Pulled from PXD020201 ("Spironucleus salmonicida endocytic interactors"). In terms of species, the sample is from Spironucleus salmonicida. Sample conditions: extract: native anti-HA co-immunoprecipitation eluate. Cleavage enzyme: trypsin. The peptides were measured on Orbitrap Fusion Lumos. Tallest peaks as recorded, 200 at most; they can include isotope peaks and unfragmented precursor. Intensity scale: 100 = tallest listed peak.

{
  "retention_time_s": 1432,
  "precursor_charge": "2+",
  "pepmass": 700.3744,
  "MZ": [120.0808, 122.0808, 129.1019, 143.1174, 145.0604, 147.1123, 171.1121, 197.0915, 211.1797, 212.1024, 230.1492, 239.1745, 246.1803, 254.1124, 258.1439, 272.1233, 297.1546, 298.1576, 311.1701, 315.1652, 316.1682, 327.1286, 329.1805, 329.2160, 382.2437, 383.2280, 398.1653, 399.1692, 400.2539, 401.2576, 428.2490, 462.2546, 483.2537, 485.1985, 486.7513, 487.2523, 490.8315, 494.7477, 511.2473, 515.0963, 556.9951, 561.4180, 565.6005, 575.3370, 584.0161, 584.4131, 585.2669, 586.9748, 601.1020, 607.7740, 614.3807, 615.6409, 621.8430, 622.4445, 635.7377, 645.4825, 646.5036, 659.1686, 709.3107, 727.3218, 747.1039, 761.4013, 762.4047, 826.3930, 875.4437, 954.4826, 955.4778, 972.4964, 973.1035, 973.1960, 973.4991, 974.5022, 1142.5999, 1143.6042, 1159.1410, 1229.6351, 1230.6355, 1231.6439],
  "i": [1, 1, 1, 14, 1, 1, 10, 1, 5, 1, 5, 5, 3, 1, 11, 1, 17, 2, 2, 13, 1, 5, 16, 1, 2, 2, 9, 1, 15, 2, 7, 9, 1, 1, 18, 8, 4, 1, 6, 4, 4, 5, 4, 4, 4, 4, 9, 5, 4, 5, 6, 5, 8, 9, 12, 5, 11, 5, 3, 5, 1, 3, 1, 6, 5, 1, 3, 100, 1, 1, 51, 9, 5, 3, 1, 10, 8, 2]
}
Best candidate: AVSGIPNDAISEVK
Probability correct: 0.99
Calculated mass: 1398.7355 Da
Precursor mass error: -0.9 ppm
Explained intensity: 69%
Cleavages seen: 10 of 13
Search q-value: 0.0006
Observed mass: 1398.734 Da
Marked peaks: 129.1019 (y1-18); 143.1174 (a2); 145.0604 (int(SG)); 147.1123 (y1); 171.1121 (b2); 212.1024 (int(PN)); 230.1492 (a3); 246.1803 (y2); 258.1439 (b3); 297.1546 (b4-18); 298.1576 (b4-18 M+1); 315.1652 (b4); 316.1682 (b4 M+1); 327.1286 (int(PND)); 398.1653 (int(PNDA)); 399.1692 (int(PNDA) M+1); 400.2539 (a5); 401.2576 (a5 M+1); 428.2490 (b5); 462.2546 (y4); 486.7513 (y9^2); 487.2523 (y9^2 M+1); 511.2473 (int(PNDAI)); 575.3370 (y5); 761.4013 (y7); 762.4047 (y7 M+1); 875.4437 (y8); 954.4826 (y9-18); 955.4778 (y9-17); 972.4964 (y9); 973.4991 (y9 M+1); 974.5022 (y9 M+2); 1142.5999 (y11); 1143.6042 (y11 M+1); 1229.6351 (y12); 1230.6355 (y12 M+1); 1231.6439 (y12 M+2)